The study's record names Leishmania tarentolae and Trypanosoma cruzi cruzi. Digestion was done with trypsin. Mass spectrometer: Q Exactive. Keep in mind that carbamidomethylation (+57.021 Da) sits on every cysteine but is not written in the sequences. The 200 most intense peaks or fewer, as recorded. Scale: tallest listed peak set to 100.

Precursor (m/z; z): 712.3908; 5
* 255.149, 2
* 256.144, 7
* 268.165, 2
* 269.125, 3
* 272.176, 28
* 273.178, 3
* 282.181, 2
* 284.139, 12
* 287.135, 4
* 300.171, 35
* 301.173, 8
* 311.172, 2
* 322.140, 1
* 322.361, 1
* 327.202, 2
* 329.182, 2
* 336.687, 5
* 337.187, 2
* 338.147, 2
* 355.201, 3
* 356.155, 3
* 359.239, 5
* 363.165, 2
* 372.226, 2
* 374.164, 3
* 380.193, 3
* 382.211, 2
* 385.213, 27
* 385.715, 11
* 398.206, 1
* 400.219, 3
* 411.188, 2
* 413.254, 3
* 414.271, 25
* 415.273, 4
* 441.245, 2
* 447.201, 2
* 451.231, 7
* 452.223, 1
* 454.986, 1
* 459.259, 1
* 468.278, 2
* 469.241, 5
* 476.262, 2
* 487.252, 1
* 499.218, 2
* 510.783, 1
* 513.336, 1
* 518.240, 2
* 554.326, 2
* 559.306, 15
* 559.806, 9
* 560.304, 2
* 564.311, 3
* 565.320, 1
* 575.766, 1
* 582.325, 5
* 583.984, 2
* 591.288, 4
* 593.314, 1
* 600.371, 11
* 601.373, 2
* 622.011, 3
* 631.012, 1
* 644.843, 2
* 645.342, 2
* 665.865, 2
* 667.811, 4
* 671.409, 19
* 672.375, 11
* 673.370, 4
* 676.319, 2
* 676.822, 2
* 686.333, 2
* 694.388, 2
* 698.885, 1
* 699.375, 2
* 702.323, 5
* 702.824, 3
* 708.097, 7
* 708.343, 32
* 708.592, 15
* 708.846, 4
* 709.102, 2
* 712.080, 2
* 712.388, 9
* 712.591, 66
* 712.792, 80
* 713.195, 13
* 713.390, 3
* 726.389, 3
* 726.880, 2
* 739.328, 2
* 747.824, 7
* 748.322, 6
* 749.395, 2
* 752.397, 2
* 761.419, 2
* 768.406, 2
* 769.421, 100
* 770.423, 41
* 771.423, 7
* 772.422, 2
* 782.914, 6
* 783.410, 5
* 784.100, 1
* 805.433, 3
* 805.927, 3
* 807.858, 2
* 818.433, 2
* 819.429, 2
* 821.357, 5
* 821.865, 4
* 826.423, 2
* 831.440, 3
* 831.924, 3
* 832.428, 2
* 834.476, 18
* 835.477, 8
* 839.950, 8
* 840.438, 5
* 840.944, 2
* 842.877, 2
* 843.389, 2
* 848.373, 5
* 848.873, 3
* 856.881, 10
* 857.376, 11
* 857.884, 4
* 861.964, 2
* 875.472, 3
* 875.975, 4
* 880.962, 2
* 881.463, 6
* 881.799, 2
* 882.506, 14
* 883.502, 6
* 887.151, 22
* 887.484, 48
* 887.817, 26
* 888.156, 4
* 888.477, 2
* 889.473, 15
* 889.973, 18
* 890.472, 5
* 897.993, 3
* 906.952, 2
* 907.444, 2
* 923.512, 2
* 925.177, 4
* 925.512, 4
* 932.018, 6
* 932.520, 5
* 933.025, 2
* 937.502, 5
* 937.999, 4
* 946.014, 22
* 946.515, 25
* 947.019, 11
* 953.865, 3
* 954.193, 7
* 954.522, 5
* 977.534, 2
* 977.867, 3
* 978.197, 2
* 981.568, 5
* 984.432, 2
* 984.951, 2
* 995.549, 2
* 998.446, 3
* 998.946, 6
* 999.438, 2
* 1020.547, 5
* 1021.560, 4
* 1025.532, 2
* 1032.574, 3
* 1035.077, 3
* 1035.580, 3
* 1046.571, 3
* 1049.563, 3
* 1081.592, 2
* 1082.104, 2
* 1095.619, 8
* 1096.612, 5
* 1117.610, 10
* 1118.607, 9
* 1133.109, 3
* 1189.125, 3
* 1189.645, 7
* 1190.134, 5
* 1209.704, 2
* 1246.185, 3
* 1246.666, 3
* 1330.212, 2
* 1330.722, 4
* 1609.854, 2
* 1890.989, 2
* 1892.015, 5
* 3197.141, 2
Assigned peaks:
y3	359.24
y6	672.38
y6++	336.69
y7	769.42
y7++	385.21
y8	882.51
y9	981.57
y10	1095.62
y16+++	582.33
y19++	1035.08
y22++	1189.65
y23++	1246.19
y25++	1330.21
y25+++	887.15
y27+++	953.87
y28+++	977.53
b2	300.17
b3	413.25
b7	699.38
y7-NH3	752.40
b8-H2O	768.41
a2	272.18
precursor^5	712.39
internal IPA	282.18
internal GGTA	287.14
internal INV	327.20
internal LGGT	329.18
internal PPTD	411.19
internal PALGH	476.26
internal PALGHD	591.29
a2 iso1	273.18
b2 iso1	301.17
y6++ iso1	337.19
y7++ iso1	385.72
y7 iso1	770.42
y7 iso2	771.42
y7 iso3	772.42
y8 iso1	883.50
y25+++ iso1	887.48
y25+++ iso2	887.82
y25+++ iso3	888.16
y27+++ iso1	954.19
y27+++ iso2	954.52
y28+++ iso1	977.87
y28+++ iso2	978.20
y19++ iso1	1035.58
y10 iso1	1096.61
y25++ iso1	1330.72
Hits:
#1 IWLGGTASIPALGHDARPSTGKYINVIPPTDIAR (0.90)
Mods: none
Calculated mass: 3556.9154 Da
Precursor mass error: +0.6 ppm
Explained intensity: 38%
Bond coverage: 15 of 33
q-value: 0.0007
Protein: Uncharacterized protein (C3747_31g204, A0A2V2X3S7)
Protein's organism: Trypanosoma cruzi
Termini: one end was not made by the enzyme